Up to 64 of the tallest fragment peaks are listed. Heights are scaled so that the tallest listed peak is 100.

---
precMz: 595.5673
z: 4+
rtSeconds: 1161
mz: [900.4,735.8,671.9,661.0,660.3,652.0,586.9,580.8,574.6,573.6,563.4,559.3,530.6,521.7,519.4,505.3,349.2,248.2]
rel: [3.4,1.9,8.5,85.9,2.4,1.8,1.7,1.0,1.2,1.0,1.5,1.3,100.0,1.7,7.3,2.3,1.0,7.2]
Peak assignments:
530.6 → y_9++
671.9 → y_12++ +PAD
900.4 → b_6
519.4 → b_7++ +H
661.0 → b_10++ +PAD
Top candidate: (tmt)-NNWQGAHPADPGNRPHLIR (fairly high, 90%)
PTMs: a TMT 6/10/11-plex tag on the N-terminus | Molecular formula: C101[13C]4H160N35[15N]O28 | Calculated monoisotopic mass: 2378.2307 Da | Error: +3.9 ppm | Taxon: Mus musculus | Measured neutral mass: 2378.240 Da | Stretches of unproven order: N1-A6, P8-D10, P11-R19

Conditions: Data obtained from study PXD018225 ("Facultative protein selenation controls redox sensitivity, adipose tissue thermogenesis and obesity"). This sample is of Mus musculus origin. The digestion used trypsin. Fragmentation was carried out by CID, with LTQ Orbitrap Velos as the instrument. MS2 resolution: low (0.5 m/z tolerance).